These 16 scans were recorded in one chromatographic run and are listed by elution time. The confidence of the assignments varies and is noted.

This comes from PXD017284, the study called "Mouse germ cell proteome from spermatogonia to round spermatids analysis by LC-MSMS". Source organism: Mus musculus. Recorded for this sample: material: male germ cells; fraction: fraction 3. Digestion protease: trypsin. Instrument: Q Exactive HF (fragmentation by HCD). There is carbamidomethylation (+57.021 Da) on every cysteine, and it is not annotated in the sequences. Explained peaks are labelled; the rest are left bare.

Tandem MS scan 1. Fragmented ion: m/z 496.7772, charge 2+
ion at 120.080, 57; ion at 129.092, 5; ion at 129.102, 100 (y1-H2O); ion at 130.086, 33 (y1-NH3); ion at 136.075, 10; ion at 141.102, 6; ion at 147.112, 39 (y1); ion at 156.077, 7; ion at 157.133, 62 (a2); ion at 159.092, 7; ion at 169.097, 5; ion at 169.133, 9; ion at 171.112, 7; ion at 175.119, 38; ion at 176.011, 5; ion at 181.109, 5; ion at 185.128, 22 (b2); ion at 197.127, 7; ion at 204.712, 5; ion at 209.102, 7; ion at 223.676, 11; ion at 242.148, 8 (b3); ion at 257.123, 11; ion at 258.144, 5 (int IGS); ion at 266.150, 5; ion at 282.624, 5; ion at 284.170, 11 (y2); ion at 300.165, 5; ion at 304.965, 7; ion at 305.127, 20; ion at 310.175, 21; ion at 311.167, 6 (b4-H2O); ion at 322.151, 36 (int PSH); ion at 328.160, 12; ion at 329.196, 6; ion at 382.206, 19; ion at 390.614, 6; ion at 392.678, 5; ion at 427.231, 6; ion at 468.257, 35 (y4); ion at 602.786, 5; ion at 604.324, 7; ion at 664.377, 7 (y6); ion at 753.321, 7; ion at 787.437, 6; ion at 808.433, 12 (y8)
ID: AIGSPVPSHK
Certainty: very high
Organism: Mus musculus

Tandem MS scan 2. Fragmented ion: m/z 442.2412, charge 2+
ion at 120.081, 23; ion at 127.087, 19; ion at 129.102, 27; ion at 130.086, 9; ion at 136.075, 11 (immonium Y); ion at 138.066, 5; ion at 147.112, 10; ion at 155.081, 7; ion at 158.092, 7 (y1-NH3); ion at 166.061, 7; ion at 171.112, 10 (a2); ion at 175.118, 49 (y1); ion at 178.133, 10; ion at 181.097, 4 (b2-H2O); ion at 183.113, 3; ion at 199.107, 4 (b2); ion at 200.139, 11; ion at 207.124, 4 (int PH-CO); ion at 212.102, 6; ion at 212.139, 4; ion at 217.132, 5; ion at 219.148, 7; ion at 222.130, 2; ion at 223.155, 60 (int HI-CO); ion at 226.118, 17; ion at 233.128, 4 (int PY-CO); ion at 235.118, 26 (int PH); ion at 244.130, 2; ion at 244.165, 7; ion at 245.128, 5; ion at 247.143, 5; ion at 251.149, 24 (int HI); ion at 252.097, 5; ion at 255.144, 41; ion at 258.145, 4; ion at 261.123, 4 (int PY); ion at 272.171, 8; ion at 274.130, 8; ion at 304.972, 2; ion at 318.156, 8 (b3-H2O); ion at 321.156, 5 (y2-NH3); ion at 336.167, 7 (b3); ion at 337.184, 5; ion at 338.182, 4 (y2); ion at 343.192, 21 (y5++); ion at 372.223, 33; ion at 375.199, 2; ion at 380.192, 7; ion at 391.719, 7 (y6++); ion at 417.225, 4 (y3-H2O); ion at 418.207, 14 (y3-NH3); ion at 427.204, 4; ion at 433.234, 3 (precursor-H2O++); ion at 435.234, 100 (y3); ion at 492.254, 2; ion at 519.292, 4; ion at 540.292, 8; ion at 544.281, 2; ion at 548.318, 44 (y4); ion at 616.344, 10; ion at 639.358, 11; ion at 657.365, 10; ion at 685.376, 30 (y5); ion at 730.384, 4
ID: TPHIPYR
Certainty: very high
Organism: Mus musculus

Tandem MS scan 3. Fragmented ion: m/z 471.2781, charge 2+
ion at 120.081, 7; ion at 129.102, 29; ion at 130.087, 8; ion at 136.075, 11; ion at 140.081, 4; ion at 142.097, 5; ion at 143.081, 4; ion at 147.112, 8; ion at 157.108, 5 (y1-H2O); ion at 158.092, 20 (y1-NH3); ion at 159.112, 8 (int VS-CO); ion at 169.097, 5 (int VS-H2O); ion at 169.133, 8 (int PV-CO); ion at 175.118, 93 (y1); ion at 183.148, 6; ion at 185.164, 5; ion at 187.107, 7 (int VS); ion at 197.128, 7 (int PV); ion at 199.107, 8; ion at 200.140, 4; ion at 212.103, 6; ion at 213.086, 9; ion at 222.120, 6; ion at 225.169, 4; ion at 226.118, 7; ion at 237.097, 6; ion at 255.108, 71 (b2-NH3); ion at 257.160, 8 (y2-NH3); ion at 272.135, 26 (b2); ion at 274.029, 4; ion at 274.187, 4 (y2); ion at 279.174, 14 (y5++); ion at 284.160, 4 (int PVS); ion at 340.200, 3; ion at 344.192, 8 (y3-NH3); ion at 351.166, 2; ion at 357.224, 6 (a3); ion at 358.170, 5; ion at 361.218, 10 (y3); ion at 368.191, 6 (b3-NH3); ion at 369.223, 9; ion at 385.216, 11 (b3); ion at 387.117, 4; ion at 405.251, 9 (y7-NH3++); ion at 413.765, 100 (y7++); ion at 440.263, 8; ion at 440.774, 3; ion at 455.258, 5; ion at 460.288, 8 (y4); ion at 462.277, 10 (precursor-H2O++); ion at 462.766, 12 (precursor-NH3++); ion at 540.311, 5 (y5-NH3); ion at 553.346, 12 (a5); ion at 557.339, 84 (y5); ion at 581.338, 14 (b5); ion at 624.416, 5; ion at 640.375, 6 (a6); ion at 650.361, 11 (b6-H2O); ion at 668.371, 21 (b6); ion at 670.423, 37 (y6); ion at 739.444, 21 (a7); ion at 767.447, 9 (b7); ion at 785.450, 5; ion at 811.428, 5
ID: DRLPVSVR
Certainty: very high

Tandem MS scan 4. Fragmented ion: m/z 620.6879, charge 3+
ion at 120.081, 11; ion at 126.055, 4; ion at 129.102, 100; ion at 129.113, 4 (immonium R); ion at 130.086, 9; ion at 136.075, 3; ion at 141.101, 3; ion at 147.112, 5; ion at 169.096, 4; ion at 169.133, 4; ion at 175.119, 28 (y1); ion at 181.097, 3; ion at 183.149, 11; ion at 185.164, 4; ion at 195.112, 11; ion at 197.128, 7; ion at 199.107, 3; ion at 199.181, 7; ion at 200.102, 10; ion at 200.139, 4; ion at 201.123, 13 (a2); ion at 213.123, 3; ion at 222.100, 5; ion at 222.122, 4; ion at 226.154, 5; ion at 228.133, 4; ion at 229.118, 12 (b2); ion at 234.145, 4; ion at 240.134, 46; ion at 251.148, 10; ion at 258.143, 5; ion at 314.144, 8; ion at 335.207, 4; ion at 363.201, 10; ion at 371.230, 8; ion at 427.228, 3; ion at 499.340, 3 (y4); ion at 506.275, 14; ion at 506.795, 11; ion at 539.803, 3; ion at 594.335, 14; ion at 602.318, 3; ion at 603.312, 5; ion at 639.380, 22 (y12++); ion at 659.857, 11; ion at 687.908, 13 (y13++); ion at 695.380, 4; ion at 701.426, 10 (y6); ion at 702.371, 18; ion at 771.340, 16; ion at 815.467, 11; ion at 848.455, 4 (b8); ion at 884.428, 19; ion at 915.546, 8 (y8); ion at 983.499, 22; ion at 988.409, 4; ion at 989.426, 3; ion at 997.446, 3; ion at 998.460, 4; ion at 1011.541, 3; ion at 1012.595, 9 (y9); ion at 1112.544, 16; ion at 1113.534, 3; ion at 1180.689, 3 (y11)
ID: VEEKPPPAPTITTKPVR
Certainty: very high
Organism: Mus musculus

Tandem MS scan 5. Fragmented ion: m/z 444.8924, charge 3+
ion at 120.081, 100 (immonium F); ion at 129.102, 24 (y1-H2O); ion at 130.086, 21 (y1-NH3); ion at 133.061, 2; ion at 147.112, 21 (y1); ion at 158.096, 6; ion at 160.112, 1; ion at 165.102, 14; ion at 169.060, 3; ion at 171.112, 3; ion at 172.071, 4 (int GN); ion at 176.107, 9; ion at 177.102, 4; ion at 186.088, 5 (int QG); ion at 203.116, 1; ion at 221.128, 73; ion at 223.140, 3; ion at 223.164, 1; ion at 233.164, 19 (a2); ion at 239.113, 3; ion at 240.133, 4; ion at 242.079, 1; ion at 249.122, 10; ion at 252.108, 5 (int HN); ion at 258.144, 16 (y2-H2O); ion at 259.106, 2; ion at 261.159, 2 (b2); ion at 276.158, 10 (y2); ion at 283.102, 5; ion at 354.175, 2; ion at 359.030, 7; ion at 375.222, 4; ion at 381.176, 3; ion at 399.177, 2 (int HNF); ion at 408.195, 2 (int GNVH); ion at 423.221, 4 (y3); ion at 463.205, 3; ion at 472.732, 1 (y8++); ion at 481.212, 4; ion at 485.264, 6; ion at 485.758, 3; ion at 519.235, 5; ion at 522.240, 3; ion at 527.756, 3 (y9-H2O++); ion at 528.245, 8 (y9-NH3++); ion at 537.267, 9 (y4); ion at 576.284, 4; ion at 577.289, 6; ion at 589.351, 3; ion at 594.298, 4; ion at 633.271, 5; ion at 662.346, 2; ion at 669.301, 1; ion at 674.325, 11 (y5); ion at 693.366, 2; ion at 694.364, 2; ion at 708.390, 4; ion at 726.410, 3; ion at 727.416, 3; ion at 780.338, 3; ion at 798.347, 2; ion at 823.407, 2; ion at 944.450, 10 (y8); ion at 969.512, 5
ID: IFQGNVHNFEK
Certainty: very high
Organism: Mus musculus

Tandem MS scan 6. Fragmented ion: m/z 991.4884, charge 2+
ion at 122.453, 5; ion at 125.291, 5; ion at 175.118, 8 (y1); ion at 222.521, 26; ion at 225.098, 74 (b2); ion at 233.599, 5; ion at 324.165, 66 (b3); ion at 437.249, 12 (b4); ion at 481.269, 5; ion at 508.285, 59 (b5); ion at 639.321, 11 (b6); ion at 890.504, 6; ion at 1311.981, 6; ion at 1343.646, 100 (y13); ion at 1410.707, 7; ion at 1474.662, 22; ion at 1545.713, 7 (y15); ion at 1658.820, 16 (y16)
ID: SHVLAMPGETTTPVQGSNR
Certainty: high
Organism: Mus musculus

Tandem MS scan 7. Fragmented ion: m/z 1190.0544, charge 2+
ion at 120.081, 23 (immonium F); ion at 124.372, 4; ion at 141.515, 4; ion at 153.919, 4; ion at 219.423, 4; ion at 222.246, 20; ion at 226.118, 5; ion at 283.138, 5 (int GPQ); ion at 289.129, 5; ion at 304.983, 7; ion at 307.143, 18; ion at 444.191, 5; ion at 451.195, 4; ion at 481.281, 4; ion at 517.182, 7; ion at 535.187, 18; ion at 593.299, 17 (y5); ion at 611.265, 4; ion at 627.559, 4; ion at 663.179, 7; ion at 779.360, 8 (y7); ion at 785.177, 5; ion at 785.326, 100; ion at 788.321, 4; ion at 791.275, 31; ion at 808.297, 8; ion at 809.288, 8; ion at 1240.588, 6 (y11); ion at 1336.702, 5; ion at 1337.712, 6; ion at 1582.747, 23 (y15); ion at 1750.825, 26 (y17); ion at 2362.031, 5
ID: MGPQGSAPAPSSAPLNHGEPSSFR
Certainty: low

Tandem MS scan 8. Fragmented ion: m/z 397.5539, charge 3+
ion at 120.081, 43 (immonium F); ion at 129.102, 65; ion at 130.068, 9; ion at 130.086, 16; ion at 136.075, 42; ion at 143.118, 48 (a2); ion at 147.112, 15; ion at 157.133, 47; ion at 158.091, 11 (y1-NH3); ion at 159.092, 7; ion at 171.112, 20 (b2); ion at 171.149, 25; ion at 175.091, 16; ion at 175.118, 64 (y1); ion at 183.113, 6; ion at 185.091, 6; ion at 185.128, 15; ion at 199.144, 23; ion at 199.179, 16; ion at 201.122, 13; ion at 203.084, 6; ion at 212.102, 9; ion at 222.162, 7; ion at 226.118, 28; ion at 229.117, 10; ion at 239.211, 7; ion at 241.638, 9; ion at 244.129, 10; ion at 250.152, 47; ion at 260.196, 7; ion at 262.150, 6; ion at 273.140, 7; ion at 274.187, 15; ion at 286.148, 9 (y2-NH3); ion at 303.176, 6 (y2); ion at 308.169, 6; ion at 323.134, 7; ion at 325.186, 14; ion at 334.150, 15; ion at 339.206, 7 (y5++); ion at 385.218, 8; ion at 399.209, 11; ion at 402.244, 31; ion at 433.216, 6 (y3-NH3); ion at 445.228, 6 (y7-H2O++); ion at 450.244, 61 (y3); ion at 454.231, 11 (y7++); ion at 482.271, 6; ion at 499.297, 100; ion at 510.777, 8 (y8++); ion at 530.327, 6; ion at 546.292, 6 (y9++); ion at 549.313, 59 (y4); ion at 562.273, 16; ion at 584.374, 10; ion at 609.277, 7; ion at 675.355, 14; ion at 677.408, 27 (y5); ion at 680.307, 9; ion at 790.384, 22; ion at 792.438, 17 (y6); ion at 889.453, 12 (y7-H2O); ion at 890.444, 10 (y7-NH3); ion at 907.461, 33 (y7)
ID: VALDDKVFQR
Certainty: very high
Organism: Mus musculus

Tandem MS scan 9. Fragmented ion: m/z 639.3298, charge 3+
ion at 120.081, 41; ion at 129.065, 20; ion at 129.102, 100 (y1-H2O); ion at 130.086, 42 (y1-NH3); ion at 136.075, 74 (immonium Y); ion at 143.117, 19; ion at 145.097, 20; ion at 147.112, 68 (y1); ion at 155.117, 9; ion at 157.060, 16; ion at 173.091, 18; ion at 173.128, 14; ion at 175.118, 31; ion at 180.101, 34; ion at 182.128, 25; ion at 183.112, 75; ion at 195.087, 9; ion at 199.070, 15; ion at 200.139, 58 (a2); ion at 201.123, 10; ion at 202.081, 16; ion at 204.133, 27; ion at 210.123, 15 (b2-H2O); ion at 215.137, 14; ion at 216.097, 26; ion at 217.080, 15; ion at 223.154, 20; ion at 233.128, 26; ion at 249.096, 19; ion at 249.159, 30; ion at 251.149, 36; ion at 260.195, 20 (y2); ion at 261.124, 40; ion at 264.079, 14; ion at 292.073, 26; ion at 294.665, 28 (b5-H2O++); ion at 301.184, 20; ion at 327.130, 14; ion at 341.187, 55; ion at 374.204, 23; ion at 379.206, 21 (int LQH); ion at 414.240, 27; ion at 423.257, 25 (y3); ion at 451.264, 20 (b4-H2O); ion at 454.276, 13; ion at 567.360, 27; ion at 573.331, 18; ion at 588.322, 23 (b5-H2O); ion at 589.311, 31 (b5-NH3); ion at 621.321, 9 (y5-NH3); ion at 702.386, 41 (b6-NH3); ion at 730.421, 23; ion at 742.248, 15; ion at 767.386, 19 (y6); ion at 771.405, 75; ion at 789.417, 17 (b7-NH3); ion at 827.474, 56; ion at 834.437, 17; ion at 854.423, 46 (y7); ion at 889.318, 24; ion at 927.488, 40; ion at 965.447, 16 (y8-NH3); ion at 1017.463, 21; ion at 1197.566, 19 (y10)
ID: QVLQHLSQQSESQYLK
Certainty: high
Organism: Mus musculus

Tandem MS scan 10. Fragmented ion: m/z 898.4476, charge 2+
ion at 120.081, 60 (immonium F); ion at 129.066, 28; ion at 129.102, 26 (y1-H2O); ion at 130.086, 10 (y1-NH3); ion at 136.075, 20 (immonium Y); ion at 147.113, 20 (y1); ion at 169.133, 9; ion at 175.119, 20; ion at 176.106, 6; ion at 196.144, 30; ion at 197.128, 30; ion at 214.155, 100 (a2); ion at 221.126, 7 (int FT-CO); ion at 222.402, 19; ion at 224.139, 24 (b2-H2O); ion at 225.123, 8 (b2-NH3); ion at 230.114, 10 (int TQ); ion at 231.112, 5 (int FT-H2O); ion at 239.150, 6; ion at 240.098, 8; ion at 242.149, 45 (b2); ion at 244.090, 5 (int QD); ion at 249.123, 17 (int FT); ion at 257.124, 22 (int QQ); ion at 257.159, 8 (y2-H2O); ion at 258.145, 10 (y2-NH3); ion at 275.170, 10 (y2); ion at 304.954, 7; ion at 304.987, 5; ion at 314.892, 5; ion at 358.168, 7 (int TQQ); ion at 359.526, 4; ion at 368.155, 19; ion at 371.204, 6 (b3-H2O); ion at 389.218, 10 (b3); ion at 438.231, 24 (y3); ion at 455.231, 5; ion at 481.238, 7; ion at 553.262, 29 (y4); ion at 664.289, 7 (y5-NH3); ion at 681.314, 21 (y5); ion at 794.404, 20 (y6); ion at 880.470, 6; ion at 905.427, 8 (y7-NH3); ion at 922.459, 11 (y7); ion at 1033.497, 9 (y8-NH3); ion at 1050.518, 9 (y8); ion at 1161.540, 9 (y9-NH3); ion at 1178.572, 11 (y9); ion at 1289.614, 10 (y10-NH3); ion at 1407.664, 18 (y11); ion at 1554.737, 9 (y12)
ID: QIFTQQQQLQDYQK
Certainty: very high
Organism: Mus musculus

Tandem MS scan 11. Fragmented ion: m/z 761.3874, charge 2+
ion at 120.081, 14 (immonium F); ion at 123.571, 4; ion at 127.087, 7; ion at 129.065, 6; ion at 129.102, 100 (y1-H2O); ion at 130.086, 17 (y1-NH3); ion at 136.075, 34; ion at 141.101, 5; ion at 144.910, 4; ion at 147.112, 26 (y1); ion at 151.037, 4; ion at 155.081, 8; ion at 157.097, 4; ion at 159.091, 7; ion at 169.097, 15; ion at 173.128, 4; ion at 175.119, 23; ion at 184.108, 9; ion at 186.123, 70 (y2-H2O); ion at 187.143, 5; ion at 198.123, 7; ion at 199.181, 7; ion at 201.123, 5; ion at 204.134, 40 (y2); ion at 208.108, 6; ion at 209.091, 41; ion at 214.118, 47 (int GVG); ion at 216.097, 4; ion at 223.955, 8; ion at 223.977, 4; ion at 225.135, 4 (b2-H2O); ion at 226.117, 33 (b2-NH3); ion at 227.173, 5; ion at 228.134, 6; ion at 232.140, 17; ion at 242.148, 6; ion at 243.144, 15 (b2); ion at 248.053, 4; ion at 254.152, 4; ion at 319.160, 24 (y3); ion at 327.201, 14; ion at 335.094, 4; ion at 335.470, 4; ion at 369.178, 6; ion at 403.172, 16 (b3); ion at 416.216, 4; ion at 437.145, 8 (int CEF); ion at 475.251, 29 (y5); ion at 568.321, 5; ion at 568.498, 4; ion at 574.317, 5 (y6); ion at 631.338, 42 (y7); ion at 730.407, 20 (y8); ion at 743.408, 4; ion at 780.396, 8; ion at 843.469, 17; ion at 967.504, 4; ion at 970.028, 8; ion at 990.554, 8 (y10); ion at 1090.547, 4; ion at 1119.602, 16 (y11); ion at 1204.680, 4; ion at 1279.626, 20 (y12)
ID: NKCEFLVGVGVDGK
Certainty: very high
Organism: Mus musculus

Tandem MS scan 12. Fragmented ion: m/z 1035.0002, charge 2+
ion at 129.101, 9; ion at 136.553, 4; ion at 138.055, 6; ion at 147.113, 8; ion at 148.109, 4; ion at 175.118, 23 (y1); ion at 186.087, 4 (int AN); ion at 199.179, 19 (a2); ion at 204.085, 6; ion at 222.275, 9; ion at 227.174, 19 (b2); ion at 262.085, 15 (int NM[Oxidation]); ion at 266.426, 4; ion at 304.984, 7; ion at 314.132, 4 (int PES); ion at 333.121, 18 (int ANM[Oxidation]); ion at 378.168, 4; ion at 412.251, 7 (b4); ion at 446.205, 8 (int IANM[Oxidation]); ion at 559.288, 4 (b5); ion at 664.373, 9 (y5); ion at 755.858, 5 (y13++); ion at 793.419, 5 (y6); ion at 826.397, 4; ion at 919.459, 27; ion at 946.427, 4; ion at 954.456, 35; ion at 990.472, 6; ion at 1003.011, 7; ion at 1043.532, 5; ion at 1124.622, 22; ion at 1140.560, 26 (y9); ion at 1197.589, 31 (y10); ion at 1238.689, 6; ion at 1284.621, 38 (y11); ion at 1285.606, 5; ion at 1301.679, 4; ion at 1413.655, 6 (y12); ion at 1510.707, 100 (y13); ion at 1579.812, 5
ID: LIANM[Oxidation]PESGPSYEFQLTR
Certainty: very high
Organism: Mus musculus

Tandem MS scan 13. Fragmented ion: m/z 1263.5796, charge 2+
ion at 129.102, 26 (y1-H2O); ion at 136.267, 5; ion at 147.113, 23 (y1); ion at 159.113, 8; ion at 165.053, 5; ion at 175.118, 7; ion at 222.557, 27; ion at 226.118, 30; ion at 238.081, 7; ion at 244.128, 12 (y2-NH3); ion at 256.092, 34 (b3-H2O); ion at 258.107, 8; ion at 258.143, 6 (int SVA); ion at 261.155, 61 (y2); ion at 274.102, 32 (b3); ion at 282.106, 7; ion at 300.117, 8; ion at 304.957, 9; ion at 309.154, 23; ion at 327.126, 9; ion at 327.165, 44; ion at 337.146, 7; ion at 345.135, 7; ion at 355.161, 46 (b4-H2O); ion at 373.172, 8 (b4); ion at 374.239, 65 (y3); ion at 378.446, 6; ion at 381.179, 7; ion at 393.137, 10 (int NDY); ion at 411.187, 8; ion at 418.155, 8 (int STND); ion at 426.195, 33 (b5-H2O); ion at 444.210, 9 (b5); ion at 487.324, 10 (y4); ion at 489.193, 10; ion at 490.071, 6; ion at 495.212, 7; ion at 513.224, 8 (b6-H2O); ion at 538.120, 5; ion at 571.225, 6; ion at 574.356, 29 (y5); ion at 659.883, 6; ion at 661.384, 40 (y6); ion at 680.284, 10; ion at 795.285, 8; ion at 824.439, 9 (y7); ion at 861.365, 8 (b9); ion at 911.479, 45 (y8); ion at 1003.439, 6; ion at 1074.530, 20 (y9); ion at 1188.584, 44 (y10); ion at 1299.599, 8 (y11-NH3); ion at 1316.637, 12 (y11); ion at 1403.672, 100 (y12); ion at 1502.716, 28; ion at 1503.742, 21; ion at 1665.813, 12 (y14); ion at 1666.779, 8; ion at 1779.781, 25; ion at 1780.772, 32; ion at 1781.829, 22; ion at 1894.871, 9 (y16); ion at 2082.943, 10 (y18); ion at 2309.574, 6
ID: EGSVASTNDYVSQNYSYSSILNK
Certainty: very high
Organism: Mus musculus

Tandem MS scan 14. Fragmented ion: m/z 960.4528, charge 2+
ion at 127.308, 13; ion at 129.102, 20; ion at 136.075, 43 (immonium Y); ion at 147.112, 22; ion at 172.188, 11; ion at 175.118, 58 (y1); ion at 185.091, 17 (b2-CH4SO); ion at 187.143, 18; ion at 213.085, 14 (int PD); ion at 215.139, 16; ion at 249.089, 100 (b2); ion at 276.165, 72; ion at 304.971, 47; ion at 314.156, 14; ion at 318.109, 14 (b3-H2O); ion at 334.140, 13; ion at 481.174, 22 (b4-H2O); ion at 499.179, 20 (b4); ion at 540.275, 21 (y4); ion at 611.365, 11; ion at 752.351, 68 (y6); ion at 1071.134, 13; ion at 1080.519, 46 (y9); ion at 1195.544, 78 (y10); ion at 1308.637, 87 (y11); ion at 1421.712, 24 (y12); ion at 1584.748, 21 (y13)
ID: M[Oxidation]TSYIIDSLQPDTTYR
Certainty: very high
Organism: Mus musculus

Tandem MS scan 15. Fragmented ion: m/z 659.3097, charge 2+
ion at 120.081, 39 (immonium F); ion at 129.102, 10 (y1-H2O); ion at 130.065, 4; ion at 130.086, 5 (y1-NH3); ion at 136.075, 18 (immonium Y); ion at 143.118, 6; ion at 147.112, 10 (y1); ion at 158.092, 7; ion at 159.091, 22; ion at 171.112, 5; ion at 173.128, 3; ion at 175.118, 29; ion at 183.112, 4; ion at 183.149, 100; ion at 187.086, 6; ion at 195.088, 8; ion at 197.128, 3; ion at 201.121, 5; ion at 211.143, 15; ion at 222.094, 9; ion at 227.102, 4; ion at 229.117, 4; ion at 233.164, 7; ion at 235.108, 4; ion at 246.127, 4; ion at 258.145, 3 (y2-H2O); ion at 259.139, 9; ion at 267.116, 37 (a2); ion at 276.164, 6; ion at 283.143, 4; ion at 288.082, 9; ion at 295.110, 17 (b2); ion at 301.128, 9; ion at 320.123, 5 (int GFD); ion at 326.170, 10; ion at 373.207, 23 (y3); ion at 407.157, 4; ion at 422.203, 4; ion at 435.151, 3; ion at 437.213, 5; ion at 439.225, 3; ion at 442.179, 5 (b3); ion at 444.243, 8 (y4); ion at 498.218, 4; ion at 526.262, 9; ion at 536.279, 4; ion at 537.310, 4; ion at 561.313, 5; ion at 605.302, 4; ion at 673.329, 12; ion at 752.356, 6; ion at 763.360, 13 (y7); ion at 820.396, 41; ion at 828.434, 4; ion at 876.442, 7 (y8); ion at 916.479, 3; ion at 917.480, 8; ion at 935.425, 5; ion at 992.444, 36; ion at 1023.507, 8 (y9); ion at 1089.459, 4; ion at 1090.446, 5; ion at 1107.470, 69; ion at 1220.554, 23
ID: MYFLGFDAPEK
Certainty: very high
Organism: Mus musculus

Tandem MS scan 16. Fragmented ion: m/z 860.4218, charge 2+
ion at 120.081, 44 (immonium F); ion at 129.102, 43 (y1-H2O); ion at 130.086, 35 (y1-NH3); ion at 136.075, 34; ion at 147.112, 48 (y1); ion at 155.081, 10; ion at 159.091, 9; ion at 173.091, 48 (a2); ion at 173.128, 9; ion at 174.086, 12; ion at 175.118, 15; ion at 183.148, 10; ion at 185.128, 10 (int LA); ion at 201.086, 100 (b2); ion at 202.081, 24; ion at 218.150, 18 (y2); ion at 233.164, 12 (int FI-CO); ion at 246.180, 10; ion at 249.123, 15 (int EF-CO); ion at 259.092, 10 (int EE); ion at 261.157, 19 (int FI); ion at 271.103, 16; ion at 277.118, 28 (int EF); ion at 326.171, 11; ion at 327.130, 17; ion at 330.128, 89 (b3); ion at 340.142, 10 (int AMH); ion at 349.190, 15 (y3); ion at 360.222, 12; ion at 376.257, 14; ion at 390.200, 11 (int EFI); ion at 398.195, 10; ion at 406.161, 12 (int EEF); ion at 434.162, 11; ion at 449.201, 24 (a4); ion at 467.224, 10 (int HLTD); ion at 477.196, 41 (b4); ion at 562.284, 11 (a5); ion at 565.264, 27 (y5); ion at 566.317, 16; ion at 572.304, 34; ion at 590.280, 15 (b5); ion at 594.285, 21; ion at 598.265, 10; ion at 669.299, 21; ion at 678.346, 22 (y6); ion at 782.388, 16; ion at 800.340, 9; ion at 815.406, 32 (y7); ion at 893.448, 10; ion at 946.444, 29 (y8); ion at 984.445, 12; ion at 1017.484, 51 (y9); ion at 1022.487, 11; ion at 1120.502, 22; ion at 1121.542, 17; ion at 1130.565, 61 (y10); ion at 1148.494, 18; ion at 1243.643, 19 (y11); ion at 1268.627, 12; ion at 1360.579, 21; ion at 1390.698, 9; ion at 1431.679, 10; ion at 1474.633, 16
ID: AEEFILAMHLTDMAK
Certainty: very high